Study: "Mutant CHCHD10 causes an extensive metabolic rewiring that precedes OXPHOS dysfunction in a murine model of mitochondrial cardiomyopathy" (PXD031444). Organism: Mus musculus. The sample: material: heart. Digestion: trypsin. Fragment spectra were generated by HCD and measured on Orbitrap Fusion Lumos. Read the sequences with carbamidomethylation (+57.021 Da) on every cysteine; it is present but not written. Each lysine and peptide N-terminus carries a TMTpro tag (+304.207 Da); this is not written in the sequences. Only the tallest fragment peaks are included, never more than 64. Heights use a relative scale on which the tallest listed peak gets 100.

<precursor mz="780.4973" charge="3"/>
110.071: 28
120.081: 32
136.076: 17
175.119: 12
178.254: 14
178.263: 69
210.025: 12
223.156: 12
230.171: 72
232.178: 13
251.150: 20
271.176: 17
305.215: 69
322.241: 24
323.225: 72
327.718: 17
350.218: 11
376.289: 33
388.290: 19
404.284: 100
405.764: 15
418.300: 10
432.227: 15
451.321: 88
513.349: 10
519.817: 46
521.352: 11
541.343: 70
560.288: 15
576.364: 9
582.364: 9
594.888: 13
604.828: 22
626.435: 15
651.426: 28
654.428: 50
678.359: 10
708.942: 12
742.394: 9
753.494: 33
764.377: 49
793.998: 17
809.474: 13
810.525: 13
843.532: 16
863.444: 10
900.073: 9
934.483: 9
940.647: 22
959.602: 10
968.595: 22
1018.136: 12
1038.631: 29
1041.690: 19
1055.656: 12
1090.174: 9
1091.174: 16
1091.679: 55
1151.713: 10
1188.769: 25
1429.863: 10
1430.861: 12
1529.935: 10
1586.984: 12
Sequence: VHLVGIDIFTGKK [0.99]
Monoisotopic mass: 2338.4558 Da
Precursor error: +6.1 ppm
Explained intensity: 60%
Cleavages seen: 11 of 12
Annotated peaks: 404.284 b1, 451.321 y1, 541.343 b2, 305.215 tag ion, 654.428 b3, 519.817 b7^2, 753.494 b4, 376.289 a1, 120.081 F immonium, 1038.631 b7, 651.426 y6^2, 110.071 H immonium, 1188.769 y5, 940.647 y3, 968.595 y12^2, 251.150 internal HL, 1041.690 y4, 793.998 y9^2, 327.718 b3^2, 271.176 b2^2, 843.532 y10^2, 405.764 b5^2, 626.435 a3, 594.888 y5^2, 810.525 b5, 708.942 y7^2, 223.156 internal HL-28, 1586.984 y9, 350.218 internal HLV, 521.352 y4^2, 1151.713 b8, 959.602 y12-18^2, 513.349 a2, 900.073 y11^2, 576.364 b8^2